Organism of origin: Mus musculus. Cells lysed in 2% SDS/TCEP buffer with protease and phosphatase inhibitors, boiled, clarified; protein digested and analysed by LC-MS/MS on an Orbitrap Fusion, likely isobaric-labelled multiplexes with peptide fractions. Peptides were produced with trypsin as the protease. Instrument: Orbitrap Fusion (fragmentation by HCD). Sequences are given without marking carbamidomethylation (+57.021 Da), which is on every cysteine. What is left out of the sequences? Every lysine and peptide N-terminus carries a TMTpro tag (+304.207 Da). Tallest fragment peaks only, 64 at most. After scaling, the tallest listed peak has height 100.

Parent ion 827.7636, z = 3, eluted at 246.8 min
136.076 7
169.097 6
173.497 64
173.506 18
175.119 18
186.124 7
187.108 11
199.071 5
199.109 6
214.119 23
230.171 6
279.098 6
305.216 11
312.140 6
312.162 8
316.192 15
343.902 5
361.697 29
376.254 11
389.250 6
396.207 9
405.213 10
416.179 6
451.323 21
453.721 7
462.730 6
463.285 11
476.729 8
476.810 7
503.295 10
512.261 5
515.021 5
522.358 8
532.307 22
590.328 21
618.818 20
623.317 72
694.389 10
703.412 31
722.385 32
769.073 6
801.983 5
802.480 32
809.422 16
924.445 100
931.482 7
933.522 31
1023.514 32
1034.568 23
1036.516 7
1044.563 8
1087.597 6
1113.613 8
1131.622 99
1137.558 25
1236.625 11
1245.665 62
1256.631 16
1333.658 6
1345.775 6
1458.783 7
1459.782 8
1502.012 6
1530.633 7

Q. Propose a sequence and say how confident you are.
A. ASCVSDVNVNPTMVISNTLR (near certain)

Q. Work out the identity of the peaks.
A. 169.097 = VS-18 internal; 175.119 = y1; 186.124 = y3-18^2+; 187.108 = VS internal; 199.109 = PT internal; 214.119 = VN internal; 305.216 = cleaved tag; 376.254 = b1; 389.250 = y3; 416.179 = SDVN internal; 463.285 = b2; 503.295 = y4; 590.328 = y5; 623.317 = b3; 694.389 = a4; 703.412 = y6; 722.385 = b4; 802.480 = y7; 809.422 = b5; 924.445 = b6; 933.522 = y8; 1023.514 = b7; 1034.568 = y9; 1113.613 = y10-18; 1131.622 = y10; 1137.558 = b8; 1236.625 = b9; 1245.665 = y11; 1458.783 = y13; 1459.782 = y13 isotope

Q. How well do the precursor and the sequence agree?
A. Computed m/z 827.7635, giving +0.1 ppm error.

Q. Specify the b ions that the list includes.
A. b1, b2, b3, b4, b5, b6, b7, b8 and b9.